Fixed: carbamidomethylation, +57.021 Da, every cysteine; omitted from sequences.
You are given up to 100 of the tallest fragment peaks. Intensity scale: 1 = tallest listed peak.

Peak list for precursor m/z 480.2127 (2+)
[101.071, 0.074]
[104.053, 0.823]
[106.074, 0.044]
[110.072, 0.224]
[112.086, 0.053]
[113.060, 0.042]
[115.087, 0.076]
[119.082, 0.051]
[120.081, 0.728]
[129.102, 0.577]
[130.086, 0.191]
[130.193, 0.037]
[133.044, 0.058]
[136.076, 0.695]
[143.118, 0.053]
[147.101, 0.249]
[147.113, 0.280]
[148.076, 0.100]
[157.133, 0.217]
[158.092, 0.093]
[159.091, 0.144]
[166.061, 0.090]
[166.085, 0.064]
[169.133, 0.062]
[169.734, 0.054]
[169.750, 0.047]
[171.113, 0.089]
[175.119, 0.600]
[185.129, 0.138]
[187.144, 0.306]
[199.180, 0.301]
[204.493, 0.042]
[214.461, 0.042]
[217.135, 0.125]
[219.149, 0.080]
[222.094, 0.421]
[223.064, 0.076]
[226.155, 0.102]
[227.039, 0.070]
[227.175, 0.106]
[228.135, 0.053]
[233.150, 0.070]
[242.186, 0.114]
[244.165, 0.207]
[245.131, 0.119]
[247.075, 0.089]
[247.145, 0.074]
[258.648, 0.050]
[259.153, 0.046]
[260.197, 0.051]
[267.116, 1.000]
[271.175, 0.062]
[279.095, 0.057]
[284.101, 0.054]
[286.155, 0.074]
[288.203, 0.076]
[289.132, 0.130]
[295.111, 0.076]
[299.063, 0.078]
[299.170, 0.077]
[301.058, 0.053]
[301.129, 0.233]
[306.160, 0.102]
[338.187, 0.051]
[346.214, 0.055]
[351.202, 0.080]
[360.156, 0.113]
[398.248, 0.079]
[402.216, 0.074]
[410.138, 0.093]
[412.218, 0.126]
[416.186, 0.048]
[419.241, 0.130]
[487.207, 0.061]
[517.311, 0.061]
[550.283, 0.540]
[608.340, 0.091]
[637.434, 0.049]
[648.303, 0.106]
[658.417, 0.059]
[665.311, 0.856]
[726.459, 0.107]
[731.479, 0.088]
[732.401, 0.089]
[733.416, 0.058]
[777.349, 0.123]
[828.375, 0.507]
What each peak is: 175.119 y1, 306.160 y2, 419.241 y3, 550.283 y4, 665.311 y5, 828.375 y6, 295.111 b2, 410.138 b3, 158.092 y1-NH3, 289.132 y2-NH3, 402.216 y3-NH3, 267.116 a2, 217.135 internal-ML-CO, 245.131 internal-ML, 247.075 internal-DM, 279.095 internal-YD, 360.156 internal-DML, 104.053 imm. M, 112.086 imm. R-NH3, 136.076 imm. Y
Peptide call: MYDMLMR (confident, 99%)
Explained intensity: 44%
Bond coverage: 6 of 6
Protein match: Kinesin associated protein (KAP, Q5G8B9)
Residues: 503-509

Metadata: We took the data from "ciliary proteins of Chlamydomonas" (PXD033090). Biological source: Chlamydomonas reinhardtii. Sample details: strain: 21gr (CC-1690, mt+); genotype: wild type; material: cilia. The peptides result from digestion with trypsin. Spectra were acquired by HCD fragmentation; the instrument was Q Exactive HF.